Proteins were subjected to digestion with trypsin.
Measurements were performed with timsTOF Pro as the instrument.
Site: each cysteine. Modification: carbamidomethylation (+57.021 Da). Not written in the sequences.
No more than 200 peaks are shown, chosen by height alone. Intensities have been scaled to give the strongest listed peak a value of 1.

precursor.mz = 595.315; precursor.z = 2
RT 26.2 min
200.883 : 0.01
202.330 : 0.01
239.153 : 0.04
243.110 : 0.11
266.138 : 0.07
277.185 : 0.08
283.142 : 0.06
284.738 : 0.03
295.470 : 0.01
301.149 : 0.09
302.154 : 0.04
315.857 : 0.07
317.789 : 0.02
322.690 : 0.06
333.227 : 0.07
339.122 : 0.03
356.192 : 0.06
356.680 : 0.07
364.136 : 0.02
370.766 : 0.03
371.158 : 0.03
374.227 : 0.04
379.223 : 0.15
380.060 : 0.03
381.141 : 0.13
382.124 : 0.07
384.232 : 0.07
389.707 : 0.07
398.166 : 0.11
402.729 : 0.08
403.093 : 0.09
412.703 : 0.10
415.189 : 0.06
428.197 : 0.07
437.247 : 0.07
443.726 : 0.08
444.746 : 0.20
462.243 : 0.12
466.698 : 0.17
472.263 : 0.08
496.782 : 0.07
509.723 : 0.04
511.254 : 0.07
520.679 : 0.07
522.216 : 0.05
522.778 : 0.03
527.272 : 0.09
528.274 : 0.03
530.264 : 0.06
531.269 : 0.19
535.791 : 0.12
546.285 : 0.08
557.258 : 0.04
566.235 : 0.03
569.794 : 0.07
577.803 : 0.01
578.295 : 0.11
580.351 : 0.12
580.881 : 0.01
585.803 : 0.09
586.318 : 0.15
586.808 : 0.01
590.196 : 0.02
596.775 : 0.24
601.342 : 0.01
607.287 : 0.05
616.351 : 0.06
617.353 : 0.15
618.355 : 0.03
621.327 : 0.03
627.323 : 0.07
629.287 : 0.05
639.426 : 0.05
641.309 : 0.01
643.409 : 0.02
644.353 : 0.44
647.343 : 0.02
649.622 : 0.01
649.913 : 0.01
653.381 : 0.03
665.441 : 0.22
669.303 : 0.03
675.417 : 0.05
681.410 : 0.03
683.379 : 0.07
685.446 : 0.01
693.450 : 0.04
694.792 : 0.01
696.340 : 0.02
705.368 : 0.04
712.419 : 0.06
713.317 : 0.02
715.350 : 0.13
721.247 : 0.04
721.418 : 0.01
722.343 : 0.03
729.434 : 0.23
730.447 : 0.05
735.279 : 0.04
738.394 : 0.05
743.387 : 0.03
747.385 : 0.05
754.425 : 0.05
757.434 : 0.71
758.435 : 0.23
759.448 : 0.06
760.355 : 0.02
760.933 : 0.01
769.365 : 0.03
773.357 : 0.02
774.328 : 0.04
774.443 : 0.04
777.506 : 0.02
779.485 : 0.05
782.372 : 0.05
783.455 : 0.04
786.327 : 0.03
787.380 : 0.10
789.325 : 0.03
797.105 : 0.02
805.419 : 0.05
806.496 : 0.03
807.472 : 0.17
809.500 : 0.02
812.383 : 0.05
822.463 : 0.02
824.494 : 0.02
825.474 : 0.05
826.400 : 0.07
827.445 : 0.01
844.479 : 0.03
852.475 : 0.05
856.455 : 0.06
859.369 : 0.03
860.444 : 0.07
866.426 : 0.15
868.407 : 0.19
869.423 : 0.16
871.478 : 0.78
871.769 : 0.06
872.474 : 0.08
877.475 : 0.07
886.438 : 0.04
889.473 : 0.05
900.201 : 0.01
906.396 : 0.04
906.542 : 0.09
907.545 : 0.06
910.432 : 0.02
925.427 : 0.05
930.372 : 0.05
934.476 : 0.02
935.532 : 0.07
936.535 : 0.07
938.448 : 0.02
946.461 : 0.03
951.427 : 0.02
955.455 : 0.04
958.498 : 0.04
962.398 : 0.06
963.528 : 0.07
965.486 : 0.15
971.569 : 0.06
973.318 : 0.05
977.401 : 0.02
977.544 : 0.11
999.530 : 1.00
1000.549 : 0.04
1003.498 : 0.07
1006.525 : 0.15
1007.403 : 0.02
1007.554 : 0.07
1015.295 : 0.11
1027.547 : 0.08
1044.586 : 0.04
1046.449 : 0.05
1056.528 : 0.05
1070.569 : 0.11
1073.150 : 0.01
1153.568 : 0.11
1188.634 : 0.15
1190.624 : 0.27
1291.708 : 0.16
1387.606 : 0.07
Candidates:
  IRNM[+15.9949]LINQAT - 99%
Modifications: oxidation on M4
Formula: C49H88N16O16S
Matched intensity: 34%
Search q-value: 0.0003
Precursor neutral mass: 1188.615 Da
Order not shown by the fragments: I1-N3
Peak identities: 546.285 y5; 384.232 b3; 531.269 b4; 644.353 b5; 757.434 b6; 379.223 b6^2; 871.478 b7; 999.530 b8; 1070.569 b9; 535.791 b9^2; 301.149 y3-H2O; 415.189 y4-H2O; 530.264 y9-NH3^2; 580.351 b5-CH4SO; 627.323 b5-NH3; 935.532 b8-CH4SO; 527.272 b9-NH3^2; 586.318 parent-H2O^2; 356.192 internal-INQ; 302.154 y3-H2O iso1; 758.435 b6 iso1; 872.474 b7 iso1; 936.535 b8-CH4SO iso1